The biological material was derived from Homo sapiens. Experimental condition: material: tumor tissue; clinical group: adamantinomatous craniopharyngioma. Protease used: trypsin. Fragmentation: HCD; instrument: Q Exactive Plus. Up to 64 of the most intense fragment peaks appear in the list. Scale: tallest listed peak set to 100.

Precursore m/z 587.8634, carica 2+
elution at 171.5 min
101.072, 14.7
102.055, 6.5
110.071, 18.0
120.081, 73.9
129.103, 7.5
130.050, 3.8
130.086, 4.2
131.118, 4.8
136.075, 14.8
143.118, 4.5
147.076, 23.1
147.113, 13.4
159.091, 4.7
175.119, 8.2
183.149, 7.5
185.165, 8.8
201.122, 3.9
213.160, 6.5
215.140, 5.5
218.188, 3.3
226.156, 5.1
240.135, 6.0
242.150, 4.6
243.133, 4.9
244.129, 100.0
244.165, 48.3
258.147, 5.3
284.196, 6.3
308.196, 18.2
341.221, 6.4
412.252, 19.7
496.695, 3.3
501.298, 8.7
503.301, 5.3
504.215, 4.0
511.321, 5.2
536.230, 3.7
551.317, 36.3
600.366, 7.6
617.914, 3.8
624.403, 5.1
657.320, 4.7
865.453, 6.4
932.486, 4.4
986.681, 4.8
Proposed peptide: VLQAVLPPLPQ (firm)
Molecular formula: C56H95N13O14; Monoisotopic mass: 1173.7121 Da; Matched intensity: 45%; Backbone bonds with an ion: 7 of 10; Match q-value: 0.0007; Protein: Lutropin subunit beta (LHB, P01229); Taxon: Homo sapiens; Measured neutral mass: 1173.712 Da; Residues whose order the peaks leave open: V1-L2, P7-L9
Matched peaks: immonium Q 101.072; y1-NH3 130.050; y1 147.076; a2 185.165; b2 213.160; y2 244.129; internal AVL 284.196; internal LPP 308.196; b3 341.221; b4 412.252; b5 511.321; y5 551.317; b6 624.403